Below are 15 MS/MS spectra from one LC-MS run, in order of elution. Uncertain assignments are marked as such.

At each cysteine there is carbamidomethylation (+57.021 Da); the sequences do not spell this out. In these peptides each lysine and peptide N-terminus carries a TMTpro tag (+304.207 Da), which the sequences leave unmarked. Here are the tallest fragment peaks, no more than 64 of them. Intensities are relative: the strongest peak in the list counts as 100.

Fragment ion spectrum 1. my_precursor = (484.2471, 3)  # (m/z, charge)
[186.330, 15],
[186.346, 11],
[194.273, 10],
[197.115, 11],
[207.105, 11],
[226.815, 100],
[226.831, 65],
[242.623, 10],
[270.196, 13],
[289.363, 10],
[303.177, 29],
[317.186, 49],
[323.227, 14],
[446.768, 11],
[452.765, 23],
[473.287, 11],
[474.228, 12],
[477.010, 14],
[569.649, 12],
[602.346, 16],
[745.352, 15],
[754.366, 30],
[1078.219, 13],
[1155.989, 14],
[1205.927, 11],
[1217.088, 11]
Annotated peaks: none
Best hit: unassigned

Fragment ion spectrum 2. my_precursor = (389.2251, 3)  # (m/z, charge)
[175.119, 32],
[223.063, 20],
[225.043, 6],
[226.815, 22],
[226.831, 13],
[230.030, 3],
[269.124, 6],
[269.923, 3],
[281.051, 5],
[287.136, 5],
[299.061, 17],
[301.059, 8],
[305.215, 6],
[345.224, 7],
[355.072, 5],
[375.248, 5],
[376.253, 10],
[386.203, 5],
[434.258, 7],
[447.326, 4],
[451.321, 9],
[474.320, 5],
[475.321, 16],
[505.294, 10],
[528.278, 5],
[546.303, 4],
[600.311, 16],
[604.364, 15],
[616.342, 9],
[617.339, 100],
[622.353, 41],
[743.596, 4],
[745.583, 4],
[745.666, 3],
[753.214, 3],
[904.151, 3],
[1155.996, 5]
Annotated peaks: none
Best hit: no reliable match

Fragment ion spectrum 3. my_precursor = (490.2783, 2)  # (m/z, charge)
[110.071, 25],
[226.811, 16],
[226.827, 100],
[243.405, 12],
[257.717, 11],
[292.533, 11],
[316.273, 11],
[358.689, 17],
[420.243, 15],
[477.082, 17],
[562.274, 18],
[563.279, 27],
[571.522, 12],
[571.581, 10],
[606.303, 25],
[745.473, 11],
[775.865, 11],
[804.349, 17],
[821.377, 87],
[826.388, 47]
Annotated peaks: none
Best hit: none found

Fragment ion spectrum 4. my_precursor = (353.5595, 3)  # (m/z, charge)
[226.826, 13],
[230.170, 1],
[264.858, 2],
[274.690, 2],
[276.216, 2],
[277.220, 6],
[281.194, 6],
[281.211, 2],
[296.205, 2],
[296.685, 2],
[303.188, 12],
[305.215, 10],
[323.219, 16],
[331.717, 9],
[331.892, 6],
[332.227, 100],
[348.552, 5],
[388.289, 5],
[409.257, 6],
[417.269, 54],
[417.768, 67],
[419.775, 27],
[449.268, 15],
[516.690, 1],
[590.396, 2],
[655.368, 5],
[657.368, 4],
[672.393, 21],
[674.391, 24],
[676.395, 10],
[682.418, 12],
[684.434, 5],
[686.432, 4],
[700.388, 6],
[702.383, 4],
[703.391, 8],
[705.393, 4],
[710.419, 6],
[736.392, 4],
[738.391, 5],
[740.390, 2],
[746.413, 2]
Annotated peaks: none
Best hit: unknown

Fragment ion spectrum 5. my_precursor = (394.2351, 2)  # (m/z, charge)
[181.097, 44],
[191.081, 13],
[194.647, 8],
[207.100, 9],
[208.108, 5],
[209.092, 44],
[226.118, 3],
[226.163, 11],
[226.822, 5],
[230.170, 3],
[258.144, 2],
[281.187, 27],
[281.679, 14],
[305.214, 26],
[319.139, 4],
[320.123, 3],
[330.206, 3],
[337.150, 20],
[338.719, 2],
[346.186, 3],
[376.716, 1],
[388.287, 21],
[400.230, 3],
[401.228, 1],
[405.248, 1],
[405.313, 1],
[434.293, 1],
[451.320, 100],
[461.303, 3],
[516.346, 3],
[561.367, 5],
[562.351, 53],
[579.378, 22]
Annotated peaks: none
Best hit: no reliable match

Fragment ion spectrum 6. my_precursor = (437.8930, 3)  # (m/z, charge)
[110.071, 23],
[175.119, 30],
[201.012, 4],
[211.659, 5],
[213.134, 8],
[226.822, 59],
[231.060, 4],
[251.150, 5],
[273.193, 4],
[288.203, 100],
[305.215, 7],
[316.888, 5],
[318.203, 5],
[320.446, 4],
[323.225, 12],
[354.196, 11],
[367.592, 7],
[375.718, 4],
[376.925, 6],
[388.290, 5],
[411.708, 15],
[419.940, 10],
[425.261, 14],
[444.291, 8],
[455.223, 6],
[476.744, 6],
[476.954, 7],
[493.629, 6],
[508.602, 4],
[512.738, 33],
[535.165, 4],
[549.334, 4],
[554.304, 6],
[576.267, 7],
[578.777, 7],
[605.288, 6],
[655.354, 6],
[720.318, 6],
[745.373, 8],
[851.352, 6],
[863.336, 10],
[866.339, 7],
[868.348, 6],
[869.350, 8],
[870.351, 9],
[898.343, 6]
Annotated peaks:
- 175.119: y1
- 231.060: internal DD
- 288.203: y2
- 305.215: whole tag
- 354.196: b3++
- 411.708: b4++
- 455.223: b5++
- 512.738: b6++
- 605.288: y5
- 720.318: y6
- 851.352: y7
Best hit: RMDDSDIR (confidence 98%)
Bond coverage: 7 of 7 | Species: Bdellovibrio bacteriovorus

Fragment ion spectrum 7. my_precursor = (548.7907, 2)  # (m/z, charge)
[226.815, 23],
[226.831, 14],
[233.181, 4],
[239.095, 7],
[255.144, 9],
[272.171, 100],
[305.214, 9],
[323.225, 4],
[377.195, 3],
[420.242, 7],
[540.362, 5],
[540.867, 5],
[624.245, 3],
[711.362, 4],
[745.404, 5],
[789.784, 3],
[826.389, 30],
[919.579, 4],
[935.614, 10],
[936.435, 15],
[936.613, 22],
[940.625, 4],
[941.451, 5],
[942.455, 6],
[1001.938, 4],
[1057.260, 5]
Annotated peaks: none
Best hit: not identified

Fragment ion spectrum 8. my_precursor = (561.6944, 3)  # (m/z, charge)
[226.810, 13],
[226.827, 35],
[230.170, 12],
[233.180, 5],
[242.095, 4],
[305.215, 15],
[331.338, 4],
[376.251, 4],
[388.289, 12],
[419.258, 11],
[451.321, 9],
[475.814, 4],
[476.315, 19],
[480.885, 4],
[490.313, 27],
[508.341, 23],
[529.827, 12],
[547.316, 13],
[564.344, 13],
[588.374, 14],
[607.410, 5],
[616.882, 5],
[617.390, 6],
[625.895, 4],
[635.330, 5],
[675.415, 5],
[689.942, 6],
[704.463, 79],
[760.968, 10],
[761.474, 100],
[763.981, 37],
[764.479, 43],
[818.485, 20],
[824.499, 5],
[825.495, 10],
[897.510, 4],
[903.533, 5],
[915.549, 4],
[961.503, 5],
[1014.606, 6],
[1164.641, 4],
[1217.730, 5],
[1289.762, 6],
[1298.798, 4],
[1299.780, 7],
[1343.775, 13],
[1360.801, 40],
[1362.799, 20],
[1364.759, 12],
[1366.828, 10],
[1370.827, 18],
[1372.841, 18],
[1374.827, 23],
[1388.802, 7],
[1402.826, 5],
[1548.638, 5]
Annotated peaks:
- 305.215: whole tag
- 376.251: b1
- 451.321: y1
- 490.313: b4++
- 508.341: y2
- 588.374: b6++
- 607.410: y3
- 616.882: b7++
- 617.390: y6-NH3++
- 704.463: y4
Best hit: AGKNPVGK (confidence 90%)
Bond coverage: 5 of 7 | Species: Bdellovibrio bacteriovorus

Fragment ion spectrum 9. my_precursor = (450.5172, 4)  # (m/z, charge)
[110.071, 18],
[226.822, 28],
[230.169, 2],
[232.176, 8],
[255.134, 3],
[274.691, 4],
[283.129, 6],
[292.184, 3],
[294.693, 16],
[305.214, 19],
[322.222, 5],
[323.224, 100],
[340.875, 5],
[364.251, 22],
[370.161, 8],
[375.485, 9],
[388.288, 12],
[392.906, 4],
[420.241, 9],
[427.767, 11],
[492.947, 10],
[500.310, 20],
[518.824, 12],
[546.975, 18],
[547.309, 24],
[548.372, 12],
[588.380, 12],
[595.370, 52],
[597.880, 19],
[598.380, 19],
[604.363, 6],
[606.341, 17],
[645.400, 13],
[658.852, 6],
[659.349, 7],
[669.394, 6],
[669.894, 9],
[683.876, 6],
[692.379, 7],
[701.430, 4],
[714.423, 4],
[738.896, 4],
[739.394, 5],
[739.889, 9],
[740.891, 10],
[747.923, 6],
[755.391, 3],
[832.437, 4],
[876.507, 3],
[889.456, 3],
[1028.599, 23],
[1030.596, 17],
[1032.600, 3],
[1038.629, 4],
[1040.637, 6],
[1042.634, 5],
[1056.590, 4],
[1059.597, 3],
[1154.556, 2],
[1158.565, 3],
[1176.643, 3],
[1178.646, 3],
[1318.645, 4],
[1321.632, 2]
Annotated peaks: none
Best hit: no reliable match

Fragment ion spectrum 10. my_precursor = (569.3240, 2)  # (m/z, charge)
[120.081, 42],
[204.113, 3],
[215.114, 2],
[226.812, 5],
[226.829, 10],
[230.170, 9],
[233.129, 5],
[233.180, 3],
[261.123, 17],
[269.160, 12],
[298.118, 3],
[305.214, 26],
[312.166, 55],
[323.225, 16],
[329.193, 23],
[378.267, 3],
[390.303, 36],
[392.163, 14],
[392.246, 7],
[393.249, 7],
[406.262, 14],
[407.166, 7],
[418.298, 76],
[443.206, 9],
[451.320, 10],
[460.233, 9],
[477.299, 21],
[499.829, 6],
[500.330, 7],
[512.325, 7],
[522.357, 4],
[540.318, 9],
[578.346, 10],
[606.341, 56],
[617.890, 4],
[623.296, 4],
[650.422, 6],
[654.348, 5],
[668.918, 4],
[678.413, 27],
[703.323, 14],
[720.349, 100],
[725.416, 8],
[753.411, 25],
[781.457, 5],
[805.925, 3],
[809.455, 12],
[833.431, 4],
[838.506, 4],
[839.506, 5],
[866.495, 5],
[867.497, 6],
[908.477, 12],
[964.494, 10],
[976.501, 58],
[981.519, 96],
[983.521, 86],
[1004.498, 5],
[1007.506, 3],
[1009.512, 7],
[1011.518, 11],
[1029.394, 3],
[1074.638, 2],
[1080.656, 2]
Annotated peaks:
- 215.114: y2-NH3
- 305.214: whole tag
- 312.166: y3-NH3
- 329.193: y3
- 390.303: a1
- 392.163: internal PYM
- 418.298: b1
- 443.206: y4-NH3
- 460.233: y4
- 623.296: y5
- 650.422: a3
- 678.413: b3
- 703.323: y6-NH3
- 720.349: y6
- 781.457: a4
- 809.455: b4
Best hit: IPYMPGR (confidence 50%)

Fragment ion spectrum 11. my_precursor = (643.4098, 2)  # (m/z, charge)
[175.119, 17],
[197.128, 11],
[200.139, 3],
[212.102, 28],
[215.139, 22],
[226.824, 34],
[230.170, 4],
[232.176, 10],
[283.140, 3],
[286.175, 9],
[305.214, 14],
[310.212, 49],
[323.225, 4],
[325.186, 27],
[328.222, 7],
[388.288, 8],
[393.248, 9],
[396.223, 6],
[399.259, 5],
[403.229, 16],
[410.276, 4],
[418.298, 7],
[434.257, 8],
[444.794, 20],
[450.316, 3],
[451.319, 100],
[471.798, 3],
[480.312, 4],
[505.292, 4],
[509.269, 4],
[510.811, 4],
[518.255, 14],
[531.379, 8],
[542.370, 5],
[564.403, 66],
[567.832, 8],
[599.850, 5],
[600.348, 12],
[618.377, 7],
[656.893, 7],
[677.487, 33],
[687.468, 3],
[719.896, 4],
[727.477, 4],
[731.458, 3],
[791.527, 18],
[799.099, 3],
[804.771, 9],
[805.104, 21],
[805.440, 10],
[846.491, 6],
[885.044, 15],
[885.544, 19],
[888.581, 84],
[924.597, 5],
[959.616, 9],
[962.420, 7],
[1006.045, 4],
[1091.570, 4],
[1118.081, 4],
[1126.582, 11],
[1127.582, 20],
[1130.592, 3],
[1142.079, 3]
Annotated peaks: none
Best hit: not identified

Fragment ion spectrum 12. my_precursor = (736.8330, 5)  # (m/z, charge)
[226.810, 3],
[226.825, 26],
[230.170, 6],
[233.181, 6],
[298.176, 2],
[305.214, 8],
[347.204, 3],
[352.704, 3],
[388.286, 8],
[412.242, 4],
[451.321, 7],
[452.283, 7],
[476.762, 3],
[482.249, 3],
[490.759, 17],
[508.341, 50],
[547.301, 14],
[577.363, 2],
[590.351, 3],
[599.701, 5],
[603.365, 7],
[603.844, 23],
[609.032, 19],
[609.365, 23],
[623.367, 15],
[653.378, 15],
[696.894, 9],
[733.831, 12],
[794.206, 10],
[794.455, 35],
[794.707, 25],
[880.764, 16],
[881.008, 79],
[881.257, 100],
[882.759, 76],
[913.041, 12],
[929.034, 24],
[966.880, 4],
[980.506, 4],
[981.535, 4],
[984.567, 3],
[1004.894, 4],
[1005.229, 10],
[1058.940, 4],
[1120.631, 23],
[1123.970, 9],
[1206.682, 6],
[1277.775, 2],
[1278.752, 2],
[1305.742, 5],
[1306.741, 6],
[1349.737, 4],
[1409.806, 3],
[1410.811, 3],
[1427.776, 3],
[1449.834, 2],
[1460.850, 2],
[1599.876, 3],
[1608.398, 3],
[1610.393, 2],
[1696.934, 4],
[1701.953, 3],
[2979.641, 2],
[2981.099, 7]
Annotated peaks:
- 298.176: internal PTV
- 305.214: whole tag
- 352.704: b3++
- 451.321: y1
- 482.249: b5-NH3++
- 490.759: b5++
- 508.341: y2
- 547.301: b6++
- 603.844: b7++
- 609.032: b10+++
- 609.365: b10+++ iso1
- 653.378: b8++
- 696.894: b9++
- 913.041: b10++
- 980.506: b5
- 1206.682: b7
- 1305.742: b8
- 1306.741: b8 iso1
Best hit: RENFELLVSKPTVVFKEENGK (confidence 95%)
Bond coverage: 9 of 20 | Species: Bdellovibrio bacteriovorus

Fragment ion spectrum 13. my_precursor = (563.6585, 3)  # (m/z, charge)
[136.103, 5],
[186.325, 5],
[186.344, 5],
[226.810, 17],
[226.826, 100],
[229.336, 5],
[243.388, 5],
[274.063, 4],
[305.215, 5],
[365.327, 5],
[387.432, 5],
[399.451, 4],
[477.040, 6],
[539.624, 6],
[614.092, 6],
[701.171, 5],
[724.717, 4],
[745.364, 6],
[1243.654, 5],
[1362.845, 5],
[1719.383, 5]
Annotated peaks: none
Best hit: none found

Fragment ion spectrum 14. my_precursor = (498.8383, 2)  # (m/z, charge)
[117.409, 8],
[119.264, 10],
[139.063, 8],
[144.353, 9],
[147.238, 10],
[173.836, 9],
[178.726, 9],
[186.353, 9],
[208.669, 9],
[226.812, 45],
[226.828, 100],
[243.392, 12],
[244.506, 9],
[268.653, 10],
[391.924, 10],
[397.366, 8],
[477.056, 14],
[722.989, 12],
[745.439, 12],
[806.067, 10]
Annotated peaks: none
Best hit: not identified

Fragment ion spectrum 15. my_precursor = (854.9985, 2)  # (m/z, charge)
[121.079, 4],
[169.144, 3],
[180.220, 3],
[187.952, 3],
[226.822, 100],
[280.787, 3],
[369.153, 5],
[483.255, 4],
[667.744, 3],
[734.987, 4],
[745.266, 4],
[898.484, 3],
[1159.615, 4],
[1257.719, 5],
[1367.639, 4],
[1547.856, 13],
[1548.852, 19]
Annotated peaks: none
Best hit: not identified

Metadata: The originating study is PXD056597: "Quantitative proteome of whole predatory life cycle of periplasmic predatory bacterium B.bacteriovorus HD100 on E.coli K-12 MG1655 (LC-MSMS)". Organism of origin: Bdellovibrio bacteriovorus HD100. Protein cleavage by trypsin. The instrument in this experiment was Orbitrap Fusion Lumos.